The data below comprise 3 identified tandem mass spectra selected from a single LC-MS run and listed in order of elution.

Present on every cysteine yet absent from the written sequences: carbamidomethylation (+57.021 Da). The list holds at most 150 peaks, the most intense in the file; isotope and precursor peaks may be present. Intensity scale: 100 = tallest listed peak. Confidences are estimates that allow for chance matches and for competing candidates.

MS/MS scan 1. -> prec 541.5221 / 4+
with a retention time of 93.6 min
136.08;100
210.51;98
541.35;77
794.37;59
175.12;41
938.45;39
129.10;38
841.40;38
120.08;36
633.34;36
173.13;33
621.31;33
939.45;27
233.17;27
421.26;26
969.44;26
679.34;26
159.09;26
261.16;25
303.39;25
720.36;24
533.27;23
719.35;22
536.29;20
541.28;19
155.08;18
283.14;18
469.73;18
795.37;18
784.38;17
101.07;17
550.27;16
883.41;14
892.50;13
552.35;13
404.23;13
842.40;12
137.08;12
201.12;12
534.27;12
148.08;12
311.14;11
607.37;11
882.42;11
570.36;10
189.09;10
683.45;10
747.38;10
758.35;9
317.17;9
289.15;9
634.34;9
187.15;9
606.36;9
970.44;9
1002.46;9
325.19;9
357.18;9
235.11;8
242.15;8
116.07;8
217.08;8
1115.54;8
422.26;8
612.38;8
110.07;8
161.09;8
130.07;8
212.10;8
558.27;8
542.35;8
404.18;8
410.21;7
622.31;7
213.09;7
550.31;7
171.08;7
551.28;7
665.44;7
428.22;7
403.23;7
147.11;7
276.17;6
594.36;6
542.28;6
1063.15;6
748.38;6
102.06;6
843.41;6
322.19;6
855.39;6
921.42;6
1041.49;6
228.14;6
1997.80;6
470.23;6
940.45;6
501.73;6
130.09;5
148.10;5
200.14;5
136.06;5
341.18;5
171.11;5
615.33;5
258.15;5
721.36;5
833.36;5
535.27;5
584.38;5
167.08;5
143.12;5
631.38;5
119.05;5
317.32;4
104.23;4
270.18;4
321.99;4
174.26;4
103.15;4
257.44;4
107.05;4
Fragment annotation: 136.08 imm(Y), 175.12 y1, 120.08 imm(F), 633.34 y5, 421.26 y3, 536.29 y4, 283.14 a2, 101.07 imm(Q), 404.23 y3-NH3, 137.08 imm(Y) iso1, 311.14 b2, 747.38 y6, 317.17 y5 2+, 634.34 y5 iso1, 1002.46 b8, 1115.54 b9, 422.26 y3 iso1, 110.07 imm(H), 558.27 b9 2+, 410.21 b3, 622.31 b10 2+, 748.38 y6 iso1, 855.39 b7, 501.73 b8 2+, 615.33 y5-H2O, 721.36 p 3+
Assignment: YFVNHGHFIQTANPDFVR selected as M+1
Estimated confidence: 0.98
Explained intensity: 25%; Backbone bonds with an ion: 11 of 17

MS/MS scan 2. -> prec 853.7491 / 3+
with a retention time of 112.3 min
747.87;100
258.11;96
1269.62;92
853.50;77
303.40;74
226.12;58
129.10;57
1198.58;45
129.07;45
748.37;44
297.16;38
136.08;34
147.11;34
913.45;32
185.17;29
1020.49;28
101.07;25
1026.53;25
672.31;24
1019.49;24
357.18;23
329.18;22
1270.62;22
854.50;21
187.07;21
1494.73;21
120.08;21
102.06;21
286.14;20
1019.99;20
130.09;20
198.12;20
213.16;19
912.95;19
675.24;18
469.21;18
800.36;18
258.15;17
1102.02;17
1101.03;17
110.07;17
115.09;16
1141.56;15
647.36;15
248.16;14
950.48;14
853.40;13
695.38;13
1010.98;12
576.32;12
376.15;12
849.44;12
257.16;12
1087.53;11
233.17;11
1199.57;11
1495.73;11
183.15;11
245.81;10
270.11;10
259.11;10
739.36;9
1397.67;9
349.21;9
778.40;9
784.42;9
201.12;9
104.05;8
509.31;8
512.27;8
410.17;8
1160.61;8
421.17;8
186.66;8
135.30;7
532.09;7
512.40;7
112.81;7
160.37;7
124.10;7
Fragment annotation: 258.11 b3, 129.10 y1-H2O, 129.07 b2, 136.08 imm(Y), 147.11 y1, 1020.49 y18 2+ iso2, 101.07 a2, 1019.49 y18 2+, 357.18 b4, 329.18 a4, 102.06 imm(E), 286.14 internal GEV, 1019.99 y18 2+ iso1, 130.09 y1-NH3, 258.15 y2-NH3, 1101.03 y19 2+, 110.07 imm(H), 1141.56 y20-H2O 2+, 647.36 y6, 950.48 y9, 1010.98 y18-NH3 2+, 576.32 y5, 849.44 y8, 257.16 y2-H2O, 1087.53 y10, 259.11 b3 iso1, 778.40 y7, 104.05 imm(M)
Assignment: AGEVYSQGNWHQLHTAMAGMLQK selected as M+2
Estimated confidence: 0.99
Explained intensity: 36%; Backbone bonds with an ion: 11 of 22

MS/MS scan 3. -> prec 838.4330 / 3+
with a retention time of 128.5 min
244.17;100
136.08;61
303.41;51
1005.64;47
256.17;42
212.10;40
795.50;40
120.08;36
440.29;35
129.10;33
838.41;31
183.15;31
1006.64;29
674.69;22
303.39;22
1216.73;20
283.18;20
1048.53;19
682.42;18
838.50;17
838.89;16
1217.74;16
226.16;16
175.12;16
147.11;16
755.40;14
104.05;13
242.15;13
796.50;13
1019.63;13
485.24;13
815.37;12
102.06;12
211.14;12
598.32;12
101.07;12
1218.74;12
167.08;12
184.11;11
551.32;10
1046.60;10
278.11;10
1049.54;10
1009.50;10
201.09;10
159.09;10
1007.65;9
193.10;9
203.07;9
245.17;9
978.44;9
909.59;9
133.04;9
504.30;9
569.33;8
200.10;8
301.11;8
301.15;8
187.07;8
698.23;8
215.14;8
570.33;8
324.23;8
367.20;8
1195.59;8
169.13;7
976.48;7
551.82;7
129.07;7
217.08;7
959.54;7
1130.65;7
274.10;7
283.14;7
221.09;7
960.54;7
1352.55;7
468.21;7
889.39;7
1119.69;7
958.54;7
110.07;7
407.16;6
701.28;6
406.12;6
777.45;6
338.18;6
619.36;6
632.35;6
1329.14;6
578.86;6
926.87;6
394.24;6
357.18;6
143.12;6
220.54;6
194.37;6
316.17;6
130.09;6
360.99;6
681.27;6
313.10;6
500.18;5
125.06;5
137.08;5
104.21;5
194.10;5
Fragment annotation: 244.17 y2, 136.08 imm(Y), 1005.64 y9, 795.50 y7, 440.29 y4, 129.10 y1-H2O, 1006.64 y9 iso1, 1216.73 y11, 682.42 y6, 1217.74 y11 iso1, 226.16 y2-H2O, 147.11 y1, 104.05 imm(M), 242.15 b2, 796.50 y7 iso1, 485.24 b5, 102.06 imm(E), 598.32 b6, 101.07 imm(Q), 1218.74 y11 iso2, 551.32 y5-H2O, 278.11 internal GGY, 1007.65 y9 iso2, 245.17 y2 iso1, 133.04 imm(C(cam)), 569.33 y5, 301.11 internal QGD, 570.33 a6, 324.23 internal PIL, 468.21 b5-NH3, 889.39 b8, 1119.69 y10, 407.16 internal GGYE, 406.12 internal CMGG, 357.18 internal GDAI, 130.09 y1-NH3, 137.08 imm(Y) iso1
Assignment: IQGDAICMGGYEPNPILLEPVPK selected as M+2
Estimated confidence: 0.99
Explained intensity: 45%; Backbone bonds with an ion: 13 of 22

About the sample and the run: Sample species: Drosophila melanogaster. Enzymatic digestion was performed using trypsin. Fragmentation = HCD.